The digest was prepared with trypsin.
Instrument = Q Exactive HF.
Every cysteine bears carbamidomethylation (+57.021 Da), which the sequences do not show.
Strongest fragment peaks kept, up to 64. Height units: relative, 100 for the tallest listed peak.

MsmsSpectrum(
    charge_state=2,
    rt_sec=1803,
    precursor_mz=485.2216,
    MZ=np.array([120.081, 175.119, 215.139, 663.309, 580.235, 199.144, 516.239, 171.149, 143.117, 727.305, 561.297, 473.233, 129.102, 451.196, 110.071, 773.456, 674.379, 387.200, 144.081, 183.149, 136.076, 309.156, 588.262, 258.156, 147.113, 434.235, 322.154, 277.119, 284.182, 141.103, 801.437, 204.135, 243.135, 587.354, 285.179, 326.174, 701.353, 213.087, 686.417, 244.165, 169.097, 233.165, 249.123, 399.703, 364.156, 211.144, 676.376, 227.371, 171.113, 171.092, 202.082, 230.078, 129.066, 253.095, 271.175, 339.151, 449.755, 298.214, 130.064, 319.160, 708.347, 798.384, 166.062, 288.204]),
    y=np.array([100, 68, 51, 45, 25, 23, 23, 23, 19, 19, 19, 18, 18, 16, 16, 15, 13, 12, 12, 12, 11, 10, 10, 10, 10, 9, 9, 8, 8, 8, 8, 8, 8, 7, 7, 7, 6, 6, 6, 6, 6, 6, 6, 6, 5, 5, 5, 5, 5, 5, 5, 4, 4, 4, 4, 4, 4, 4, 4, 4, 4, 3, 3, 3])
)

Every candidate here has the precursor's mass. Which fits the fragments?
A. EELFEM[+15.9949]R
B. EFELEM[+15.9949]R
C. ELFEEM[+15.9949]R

Result: C, ELFEEM[+15.9949]R. The b and y ions that match come to 3 for A, 4 for B and 7 for C.

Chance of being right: 98%
Peak identities:
immonium F: 120.081
y(1)+: 175.119
a(2)+: 215.139
b(2)+: 243.135
y(2)-CH4SO+: 258.156
y(2)+: 322.154
y(5)++: 364.156
y(3)-CH4SO+: 387.200
y(3)+: 451.196
y(4)-CH4SO+: 516.239
y(4)+: 580.235
y(5)-CH4SO+: 663.309
y(5)+: 727.305